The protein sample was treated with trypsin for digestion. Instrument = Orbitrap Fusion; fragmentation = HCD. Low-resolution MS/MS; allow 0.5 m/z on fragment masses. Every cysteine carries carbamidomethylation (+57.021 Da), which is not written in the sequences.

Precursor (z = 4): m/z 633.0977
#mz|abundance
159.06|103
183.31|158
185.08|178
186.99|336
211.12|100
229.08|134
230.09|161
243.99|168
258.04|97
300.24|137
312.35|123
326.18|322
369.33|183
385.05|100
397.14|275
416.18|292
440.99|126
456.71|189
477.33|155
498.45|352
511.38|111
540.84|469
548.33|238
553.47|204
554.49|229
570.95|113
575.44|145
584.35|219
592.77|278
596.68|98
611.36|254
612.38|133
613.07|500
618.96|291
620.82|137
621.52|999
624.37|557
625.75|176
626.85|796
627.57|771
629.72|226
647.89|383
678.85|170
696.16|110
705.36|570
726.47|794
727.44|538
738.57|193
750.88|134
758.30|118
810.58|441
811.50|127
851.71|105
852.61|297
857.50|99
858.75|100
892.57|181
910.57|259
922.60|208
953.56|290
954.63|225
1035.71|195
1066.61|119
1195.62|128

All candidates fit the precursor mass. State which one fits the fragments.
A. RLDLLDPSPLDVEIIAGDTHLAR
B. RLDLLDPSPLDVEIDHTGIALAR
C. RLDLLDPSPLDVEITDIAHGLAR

C, which is RLDLLDPSPLDVEITDIAHGLAR.

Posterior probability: 99%
Peak assignments: 726.47 [b_6], 705.36 [y_13^2], 624.37 [y_6], 540.84 [y_15^3], 810.58 [y_15^2], 647.89 [y_12^2], 498.45 [b_4], 852.61 [y_8], 416.18 [y_4], 953.56 [y_9], 910.57 [b_8], 611.36 [b_5], 954.63 [y_9+i], 553.47 [y_5], 369.33 [y_7^2], 892.57 [b_8-H2O], 477.33 [y_9^2], 229.08 [y_2-NH3], 612.38 [b_5+i], 1195.62 [y_11], 1066.61 [y_10]